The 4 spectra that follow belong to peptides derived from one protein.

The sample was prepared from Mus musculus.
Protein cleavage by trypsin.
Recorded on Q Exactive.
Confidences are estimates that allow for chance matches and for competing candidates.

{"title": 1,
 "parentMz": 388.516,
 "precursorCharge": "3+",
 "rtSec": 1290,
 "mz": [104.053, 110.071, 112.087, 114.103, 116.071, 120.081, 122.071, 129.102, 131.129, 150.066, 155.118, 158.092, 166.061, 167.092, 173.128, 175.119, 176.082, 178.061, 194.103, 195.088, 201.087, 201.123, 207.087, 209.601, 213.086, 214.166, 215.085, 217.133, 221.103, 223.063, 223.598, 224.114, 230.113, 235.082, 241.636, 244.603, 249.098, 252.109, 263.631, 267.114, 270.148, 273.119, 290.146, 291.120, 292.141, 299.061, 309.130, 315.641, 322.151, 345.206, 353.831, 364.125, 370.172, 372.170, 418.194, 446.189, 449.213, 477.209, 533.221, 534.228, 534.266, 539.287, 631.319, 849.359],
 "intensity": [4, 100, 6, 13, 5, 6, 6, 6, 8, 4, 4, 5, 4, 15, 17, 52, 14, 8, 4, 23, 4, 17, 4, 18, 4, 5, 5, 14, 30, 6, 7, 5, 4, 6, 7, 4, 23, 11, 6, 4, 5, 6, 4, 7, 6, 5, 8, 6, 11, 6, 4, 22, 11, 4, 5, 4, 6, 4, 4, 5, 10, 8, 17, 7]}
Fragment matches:
110.07 → imm(H)
112.09 → imm(R-NH3)
120.08 → imm(F)
158.09 → y1-NH3
167.09 → a2
175.12 → y1
194.10 → y3++
195.09 → b2
213.09 → internal PD
215.09 → b4-NH3++
223.60 → b4++
224.11 → internal HN-CO
252.11 → internal HN
267.11 → b5++
273.12 → y2-NH3
290.15 → y2
291.12 → b3-H2O
309.13 → b3
315.64 → b6++
322.15 → internal HSP
370.17 → y3-NH3
418.19 → a4
446.19 → b4
533.22 → b5
534.27 → y4
631.32 → y5
Possible sequences:
- GHNHSPFPDR [secure]

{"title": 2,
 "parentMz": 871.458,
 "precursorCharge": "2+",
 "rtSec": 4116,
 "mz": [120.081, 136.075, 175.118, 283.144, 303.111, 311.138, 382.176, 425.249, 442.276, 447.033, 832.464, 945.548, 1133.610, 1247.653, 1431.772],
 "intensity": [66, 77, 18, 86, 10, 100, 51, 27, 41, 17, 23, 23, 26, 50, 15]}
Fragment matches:
120.08 → imm(F)
136.08 → imm(Y)
175.12 → y1
283.14 → a2
303.11 → internal NGM
311.14 → b2
382.18 → b3
425.25 → y4-NH3
442.28 → y4
832.46 → y7
945.55 → y8
1133.61 → y10
1247.65 → y11
1431.77 → y13
Possible sequences:
- FYAINGMIYNLPGLR [secure]

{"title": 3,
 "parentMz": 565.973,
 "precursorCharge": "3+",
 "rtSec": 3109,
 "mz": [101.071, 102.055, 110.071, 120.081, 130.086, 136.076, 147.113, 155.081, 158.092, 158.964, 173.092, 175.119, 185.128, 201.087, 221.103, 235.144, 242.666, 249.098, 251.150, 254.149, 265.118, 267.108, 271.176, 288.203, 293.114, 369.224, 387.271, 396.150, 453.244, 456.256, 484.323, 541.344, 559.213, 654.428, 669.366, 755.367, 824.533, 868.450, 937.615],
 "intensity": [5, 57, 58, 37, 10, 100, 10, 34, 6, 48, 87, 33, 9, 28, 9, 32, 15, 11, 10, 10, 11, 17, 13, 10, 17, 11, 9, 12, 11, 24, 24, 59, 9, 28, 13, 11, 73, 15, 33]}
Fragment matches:
102.06 → imm(E)
110.07 → imm(H)
136.08 → imm(Y)
155.08 → internal GP
158.09 → y1-NH3
173.09 → a2
175.12 → y1
201.09 → b2
242.67 → y4++
249.10 → internal EH-H2O
251.15 → internal HL
254.15 → internal GPV
265.12 → internal EY-CO
267.11 → internal EH
271.18 → y5++
288.20 → y2
293.11 → internal EY
387.27 → y3
396.15 → internal EEH
484.32 → y4
541.34 → y5
559.21 → internal YEEH
654.43 → y6
824.53 → y8
937.62 → y9
Possible sequences:
- AEYEEHLGILGPVIR [secure]

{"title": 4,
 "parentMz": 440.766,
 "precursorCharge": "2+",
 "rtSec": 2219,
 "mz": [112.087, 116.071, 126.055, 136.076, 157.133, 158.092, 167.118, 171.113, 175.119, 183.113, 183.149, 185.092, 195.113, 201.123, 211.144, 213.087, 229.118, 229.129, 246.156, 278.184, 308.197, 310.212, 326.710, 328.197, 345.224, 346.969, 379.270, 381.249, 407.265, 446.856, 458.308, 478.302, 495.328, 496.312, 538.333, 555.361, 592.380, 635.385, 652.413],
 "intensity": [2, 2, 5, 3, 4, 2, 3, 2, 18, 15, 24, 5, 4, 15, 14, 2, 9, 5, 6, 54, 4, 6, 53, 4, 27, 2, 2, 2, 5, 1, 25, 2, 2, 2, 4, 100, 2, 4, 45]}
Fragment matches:
112.09 → imm(R-NH3)
158.09 → y1-NH3
167.12 → internal PP-CO
171.11 → internal VA
175.12 → y1
183.15 → internal PI-CO
185.09 → internal DP-CO
195.11 → internal PP
201.12 → a2
211.14 → internal PI
213.09 → internal DP
229.12 → b2
229.13 → y2-NH3
246.16 → y2
278.18 → y5++
308.20 → internal PPI
310.21 → internal PIV
326.71 → y6++
328.20 → y3-NH3
345.22 → y3
381.25 → internal PIVA
407.27 → internal PPIV
458.31 → y4
478.30 → internal PPIVA
538.33 → y5-NH3
555.36 → y5
652.41 → y6
Possible sequences:
- LDPPIVAR [secure]

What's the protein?
Coagulation factor V (F5, O88783).